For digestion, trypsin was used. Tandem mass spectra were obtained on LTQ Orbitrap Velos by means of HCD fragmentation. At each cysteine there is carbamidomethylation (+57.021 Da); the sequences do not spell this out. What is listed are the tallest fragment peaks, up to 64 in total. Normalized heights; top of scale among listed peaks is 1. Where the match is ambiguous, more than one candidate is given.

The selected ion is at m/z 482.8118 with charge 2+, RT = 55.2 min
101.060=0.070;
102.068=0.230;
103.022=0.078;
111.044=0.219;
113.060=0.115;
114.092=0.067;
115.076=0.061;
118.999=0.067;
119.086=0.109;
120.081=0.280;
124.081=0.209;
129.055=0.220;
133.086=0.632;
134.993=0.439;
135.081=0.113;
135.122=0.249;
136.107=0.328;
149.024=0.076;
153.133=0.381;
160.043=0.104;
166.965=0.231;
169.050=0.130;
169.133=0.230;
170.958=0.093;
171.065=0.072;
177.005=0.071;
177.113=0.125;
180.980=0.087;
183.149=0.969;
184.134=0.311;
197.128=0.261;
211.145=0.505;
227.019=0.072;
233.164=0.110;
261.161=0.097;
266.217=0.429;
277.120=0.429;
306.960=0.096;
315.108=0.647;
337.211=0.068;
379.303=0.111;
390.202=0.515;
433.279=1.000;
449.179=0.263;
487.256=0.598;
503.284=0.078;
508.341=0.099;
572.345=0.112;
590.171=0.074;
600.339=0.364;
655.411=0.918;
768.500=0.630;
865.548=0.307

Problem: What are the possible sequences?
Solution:
* VPLFEILK[Label:13C(6)] (99%)

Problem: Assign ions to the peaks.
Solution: {"y1": 153.133, "y2": 266.217, "y3": 379.303, "y4": 508.341, "y5": 655.411, "y6": 768.500, "y7": 865.548, "y7++": 433.279, "b2": 197.128, "y1-H2O": 135.122, "y1-NH3": 136.107, "a2": 169.133, "LFE internal": 390.202, "PLFE internal": 487.256, "LFEI internal": 503.284, "PLFEI internal": 600.339, "immonium F": 120.081}

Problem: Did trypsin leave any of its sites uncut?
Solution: No missed cleavages.

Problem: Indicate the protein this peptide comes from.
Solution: Probable helicase senataxin (Setx, A2AKX3), residues 112 to 119.

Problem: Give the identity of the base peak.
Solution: It is y7++ at m/z 433.279: the last 7 residues (PLFEILK), charge 2+.

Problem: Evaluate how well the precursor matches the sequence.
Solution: Expected m/z 482.8123; deviation -1.0 ppm.